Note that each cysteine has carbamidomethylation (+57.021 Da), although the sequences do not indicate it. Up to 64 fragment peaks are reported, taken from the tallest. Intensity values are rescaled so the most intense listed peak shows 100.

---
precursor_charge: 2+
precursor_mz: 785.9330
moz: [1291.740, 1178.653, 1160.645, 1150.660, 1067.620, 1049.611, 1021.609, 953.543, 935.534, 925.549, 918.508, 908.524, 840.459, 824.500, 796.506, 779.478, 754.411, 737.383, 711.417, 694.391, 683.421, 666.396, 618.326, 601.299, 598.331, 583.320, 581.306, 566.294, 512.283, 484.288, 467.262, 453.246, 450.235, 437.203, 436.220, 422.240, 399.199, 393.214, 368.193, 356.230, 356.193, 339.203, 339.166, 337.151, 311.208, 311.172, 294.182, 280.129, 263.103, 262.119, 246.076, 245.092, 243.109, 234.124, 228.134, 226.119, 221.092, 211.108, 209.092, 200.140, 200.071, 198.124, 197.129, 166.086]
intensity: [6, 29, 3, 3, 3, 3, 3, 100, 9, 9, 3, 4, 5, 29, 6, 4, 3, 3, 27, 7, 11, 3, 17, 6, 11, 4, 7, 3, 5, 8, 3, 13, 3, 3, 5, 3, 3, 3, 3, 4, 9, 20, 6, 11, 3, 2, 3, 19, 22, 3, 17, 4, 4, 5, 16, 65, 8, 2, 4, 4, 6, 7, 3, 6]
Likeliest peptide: KAGVQNILEPQINF
Certainty: 99%
Formula: C71H115N19O21
Monoisotopic mass: 1569.8515 Da
Mass error: -0.0 ppm
Bond coverage: 10 of 13
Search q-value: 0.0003
Measured neutral mass: 1569.851 Da
Identified fragments:
- y1, 166.086
- int(PQ-CO), 198.124
- b2, 200.140
- int(PQ), 226.119
- int(VQ), 228.134
- int(QN), 243.109
- y2-H2O, 262.119
- y2-NH3, 263.103
- y2, 280.129
- b4-NH3, 339.203
- int(QNI), 356.193
- b4, 356.230
- y3, 393.214
- int(GVQN), 399.199
- int(PQIN), 453.246
- b5-NH3, 467.262
- b5, 484.288
- b6-NH3, 581.306
- b6, 598.331
- y5-NH3, 601.299
- y5, 618.326
- a7, 683.421
- b7-NH3, 694.391
- b7, 711.417
- a8, 796.506
- b8, 824.500
- a9, 925.549
- b9-H2O, 935.534
- b9, 953.543
- a11, 1150.660
- b11-H2O, 1160.645
- b11, 1178.653
- b12, 1291.740

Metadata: Origin (species): Caenorhabditis elegans. The sample: strain: syp-4::ha(ie29); gfp::cosa-1(meIs8); genotype: HA-tagged SYP-4, GFP-tagged COSA-1; material: meiotic nuclei from germline; time: young adult (48 hours after L1); medium: peptone-enriched nematode growth medium with E. coli OP50; treatment: bait: anti-HA antibody (SYP-4::HA); extract: anti-HA immunoprecipitation, in-gel digestion. Proteolysis was carried out with chymotrypsin.